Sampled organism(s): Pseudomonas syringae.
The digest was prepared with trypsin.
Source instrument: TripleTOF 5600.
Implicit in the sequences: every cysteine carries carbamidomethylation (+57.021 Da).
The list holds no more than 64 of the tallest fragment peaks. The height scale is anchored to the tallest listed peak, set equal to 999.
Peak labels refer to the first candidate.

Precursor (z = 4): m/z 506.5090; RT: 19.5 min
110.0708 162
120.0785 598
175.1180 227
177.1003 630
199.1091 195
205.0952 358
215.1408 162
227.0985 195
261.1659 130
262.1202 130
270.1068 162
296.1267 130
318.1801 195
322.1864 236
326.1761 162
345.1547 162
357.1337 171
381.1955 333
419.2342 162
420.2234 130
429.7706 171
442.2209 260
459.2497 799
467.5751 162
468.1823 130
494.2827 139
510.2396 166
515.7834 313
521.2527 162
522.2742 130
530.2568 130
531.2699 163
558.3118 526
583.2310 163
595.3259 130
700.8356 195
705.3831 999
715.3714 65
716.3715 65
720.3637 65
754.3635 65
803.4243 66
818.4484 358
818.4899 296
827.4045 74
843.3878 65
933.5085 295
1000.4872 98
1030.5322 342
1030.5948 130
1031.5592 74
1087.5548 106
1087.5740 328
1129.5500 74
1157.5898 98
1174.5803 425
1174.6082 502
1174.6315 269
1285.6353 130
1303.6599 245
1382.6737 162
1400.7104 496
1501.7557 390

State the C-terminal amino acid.
That is arginine (R).

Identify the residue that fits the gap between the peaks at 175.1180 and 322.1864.
The peaks are 147.0684 apart, matching phenylalanine (F) with residue mass 147.0684.

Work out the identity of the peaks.
175.1180 -> y(1); 322.1864 -> y(2); 459.2497 -> y(3); 558.3118 -> y(4); 705.3831 -> y(5); 933.5085 -> y(7); 1030.5322 -> y(8); 515.7834 -> y(8)++; 1087.5740 -> y(9); 1174.6082 -> y(10); 1303.6599 -> y(11); 1400.7104 -> y(12); 467.5751 -> y(12)+++; 1501.7557 -> y(13); 205.0952 -> b(2); 262.1202 -> b(3); 522.2742 -> b(5); 720.3637 -> b(7); 442.2209 -> y(3)-NH3; 1157.5898 -> y(10)-NH3; 1285.6353 -> y(11)-H2O; 1382.6737 -> y(12)-H2O; 177.1003 -> a(2); 494.2827 -> a(5); 199.1091 -> internal TP; 215.1408 -> internal IT; 419.2342 -> internal GFIT; 110.0708 -> imm. H; 120.0785 -> imm. F

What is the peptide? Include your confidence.
GFGFITPESGPDLFVHFR, confident

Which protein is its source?
Cold-shock protein (YA0595_16830, A0AAW4DYF2), residues 17 to 34; number of other genes with the same peptide: 8.

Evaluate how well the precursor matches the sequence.
The expected m/z is 506.5073, making the error +3.4 ppm.

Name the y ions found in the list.
y1, y2, y3, y4, y5, y7, y8, y9, y10, y11, y12 and y13.

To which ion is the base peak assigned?
The ion at m/z 705.3831 is y(5), corresponding to the last 5 residues (FVHFR), charge 1+.